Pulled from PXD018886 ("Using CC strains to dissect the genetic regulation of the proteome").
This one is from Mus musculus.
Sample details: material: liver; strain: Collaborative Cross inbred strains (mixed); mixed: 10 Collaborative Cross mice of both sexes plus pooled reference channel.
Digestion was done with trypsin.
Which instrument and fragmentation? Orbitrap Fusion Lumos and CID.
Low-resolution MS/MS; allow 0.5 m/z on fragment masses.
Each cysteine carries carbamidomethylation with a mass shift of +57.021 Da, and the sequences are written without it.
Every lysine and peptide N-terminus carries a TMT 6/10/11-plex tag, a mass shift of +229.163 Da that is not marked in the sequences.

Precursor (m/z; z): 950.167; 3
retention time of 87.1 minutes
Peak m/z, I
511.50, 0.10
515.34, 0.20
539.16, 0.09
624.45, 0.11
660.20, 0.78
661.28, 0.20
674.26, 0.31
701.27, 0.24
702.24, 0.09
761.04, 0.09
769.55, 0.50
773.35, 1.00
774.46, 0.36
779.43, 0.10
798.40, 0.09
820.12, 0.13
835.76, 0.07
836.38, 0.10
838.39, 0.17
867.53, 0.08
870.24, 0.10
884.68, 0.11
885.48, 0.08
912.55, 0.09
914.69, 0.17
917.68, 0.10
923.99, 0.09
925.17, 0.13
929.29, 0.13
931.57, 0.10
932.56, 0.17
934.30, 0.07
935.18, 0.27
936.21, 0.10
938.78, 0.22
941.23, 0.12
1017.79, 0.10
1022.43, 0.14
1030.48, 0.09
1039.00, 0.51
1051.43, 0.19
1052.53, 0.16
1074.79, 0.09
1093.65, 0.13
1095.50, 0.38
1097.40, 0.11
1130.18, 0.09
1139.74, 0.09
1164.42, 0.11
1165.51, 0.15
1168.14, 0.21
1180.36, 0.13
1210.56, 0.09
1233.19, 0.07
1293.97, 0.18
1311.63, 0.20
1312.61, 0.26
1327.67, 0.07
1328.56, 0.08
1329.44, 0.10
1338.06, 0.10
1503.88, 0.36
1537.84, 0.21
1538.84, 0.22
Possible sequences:
  PFADIPPNETPLYLVNHGESGPVR 0.99
Modified residues: only the fixed ones
Formula: C127[13C]4H199N32[15N]O38
Calculated mass: 2847.4758 Da
Bonds covered: 11 of 23
Protein's organism: Mus musculus
Stretches of unproven order: P1-D4, P6-N8, P11-L12, V15-N16, G18-E19, S20-R24
Marked peaks:
m/z 515.34: y5
m/z 701.27: y7
m/z 838.39: y8
m/z 1051.43: y10
m/z 1164.42: y11
m/z 1327.67: y12
m/z 1537.84: y14
m/z 769.55: y14 2+
m/z 820.12: y15 2+
m/z 884.68: y16 2+
m/z 1039.00: y19 2+
m/z 1095.50: y20 2+
m/z 660.20: b4
m/z 773.35: b5
m/z 1210.56: b9
m/z 1311.63: b10
m/z 1074.79: b17 2+
m/z 934.30: y9-H2O
m/z 932.56: y17-H2O 2+
m/z 661.28: b4 13C
m/z 702.24: y7 13C
m/z 774.46: b5 13C
m/z 1052.53: y10 13C
m/z 1538.84: y14 13C